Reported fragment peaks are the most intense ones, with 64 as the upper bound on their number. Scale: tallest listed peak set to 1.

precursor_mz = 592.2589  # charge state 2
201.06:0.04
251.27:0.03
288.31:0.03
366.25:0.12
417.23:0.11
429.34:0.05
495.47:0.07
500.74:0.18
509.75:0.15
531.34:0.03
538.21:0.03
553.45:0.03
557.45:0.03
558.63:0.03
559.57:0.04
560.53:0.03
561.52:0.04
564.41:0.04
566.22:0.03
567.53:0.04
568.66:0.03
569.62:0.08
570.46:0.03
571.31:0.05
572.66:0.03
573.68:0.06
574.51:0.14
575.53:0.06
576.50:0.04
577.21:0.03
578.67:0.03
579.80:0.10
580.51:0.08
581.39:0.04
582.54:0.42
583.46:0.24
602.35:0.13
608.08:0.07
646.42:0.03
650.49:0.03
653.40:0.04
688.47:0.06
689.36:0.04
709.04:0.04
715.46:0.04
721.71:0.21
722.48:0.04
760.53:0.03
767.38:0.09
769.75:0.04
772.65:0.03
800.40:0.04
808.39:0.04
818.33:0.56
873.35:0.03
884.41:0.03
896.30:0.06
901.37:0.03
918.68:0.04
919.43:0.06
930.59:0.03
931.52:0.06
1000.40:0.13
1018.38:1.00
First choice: SAEEGGASETVF, 0.99
Elemental formula: C49H74N12O22; Matched intensity: 44%; Bonds covered: 8 of 11; From protein: Calcium-transporting ATPase (A0A8W8LZZ6); Residues the ladder does not order: S1-E3
Assigned peaks:
1018.38	b11
818.33	b9
602.35	b7
1000.40	b11-H2O
366.25	y3
417.23	b4
767.38	y8
919.43	b10
653.40	y6
564.41	y5-H2O
689.36	b8
800.40	b9-H2O
288.31	b3
531.34	b6
901.37	b10-H2O

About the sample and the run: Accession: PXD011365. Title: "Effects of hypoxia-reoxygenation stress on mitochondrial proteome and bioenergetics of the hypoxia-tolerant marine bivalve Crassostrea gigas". Organism: Magallana gigas. Protein digestion was performed with trypsin. Dissociation method: CID. Fragment tolerance: 0.5 m/z.